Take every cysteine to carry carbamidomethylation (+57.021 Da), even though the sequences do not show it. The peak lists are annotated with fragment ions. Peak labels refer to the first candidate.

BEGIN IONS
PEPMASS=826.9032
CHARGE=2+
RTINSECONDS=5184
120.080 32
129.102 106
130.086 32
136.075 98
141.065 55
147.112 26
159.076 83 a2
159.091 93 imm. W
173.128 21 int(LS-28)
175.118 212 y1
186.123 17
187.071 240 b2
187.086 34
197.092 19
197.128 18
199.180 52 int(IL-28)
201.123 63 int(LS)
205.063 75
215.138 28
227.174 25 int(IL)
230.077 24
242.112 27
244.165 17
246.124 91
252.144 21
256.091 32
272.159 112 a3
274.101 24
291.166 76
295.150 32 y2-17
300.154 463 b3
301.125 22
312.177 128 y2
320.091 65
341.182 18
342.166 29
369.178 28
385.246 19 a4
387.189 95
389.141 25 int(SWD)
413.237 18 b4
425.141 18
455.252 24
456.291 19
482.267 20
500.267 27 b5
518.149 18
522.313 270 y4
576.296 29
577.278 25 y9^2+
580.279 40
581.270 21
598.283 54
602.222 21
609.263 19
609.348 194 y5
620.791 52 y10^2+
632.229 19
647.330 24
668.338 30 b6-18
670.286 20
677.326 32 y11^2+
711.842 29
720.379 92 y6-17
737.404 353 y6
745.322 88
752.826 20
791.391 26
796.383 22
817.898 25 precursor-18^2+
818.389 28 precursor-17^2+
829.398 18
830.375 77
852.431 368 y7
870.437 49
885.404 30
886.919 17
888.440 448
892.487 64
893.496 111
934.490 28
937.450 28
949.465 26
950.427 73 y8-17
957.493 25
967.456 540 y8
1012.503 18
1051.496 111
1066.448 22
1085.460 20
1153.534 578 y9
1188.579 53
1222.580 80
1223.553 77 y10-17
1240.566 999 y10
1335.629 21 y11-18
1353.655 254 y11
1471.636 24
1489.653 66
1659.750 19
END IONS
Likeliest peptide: GEILSWDDQSPIHR - secure, 99%
Mods: none; Elemental formula: C72H109N21O24; Precursor mass error: -2.2 ppm; Share of listed intensity explained: 65%; Cleavages seen: 11 of 13; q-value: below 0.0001; Neutral mass: 1651.792 Da

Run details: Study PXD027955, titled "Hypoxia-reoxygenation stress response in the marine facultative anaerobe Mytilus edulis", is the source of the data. The sample originates from Mytilus edulis. Sample details: material: digestive gland mitochondria; extract: phosphoprotein enrichment; treatment: normoxic control. Digestion protease: trypsin. Measurements were performed with Q Exactive as the instrument.